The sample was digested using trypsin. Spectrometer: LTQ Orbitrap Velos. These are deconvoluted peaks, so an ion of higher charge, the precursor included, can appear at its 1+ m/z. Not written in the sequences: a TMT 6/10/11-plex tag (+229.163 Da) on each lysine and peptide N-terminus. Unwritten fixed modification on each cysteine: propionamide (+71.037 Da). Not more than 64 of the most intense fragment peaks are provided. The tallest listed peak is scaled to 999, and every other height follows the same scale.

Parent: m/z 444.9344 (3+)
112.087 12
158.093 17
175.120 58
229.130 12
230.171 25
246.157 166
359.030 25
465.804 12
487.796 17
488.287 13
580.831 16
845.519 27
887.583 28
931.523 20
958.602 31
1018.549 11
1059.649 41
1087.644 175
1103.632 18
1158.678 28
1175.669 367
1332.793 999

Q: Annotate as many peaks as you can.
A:
- 175.120: y(1) +R
- 246.157: y(2) +A
- 488.287: y(4) +LE
- 487.796: y(6)(2+) +KE
- 845.519: b(3) +EKE
- 958.602: b(4) +L
- 1087.644: b(5) +E
- 1158.678: b(6) +A
- 158.093: y(1)-17
- 229.130: y(2)-17
- 1059.649: a(5)
- 1332.793: precursor
- 112.087: immonium R-17
- 230.171: tag ion

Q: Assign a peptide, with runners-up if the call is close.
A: EKELEAR
Certainty: 0.99

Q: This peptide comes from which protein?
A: Flotillin-1 (Flot1, O08917), residues 276 to 282.

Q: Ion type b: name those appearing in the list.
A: b3, b4, b5 and b6.

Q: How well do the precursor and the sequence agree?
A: The m/z calculates to 444.9344, so the error is -0.1 ppm.